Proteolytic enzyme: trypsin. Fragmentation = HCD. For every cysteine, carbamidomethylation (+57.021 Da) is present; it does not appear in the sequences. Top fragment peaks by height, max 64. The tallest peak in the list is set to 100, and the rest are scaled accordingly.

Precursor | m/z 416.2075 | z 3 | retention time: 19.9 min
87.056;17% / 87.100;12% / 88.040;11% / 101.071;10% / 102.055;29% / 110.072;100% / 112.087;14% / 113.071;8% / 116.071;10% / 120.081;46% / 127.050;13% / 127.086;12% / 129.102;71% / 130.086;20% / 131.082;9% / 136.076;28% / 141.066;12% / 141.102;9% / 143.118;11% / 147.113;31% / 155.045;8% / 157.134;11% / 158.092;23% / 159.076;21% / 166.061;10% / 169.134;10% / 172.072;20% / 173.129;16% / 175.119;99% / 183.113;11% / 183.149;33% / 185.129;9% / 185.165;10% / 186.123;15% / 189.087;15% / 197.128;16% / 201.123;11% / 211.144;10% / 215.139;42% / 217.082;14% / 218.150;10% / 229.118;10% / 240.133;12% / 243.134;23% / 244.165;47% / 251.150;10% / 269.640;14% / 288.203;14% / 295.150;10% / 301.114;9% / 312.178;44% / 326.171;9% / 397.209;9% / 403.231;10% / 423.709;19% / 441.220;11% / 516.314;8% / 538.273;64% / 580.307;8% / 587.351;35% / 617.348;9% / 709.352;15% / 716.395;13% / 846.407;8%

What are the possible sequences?
ASELHEEIYR
ID confidence: firm

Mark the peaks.
110.072 Imm-H | 175.119 y1+ | 102.055 Imm-E | 136.076 Imm-Y | 158.092 y1-NH3+ | 159.076 b2+ | 423.709 y6++ | 709.352 y5+ | 112.087 Imm-R-NH3 | 141.066 b2-H2O+ | 131.082 a2+ | 580.307 y4+ | 846.407 y6+

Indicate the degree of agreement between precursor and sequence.
m/z (calc) = 416.2069; error = +1.4 ppm.

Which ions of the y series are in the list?
y1, y4, y5 and y6.

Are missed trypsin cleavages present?
None.

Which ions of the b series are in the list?
b2.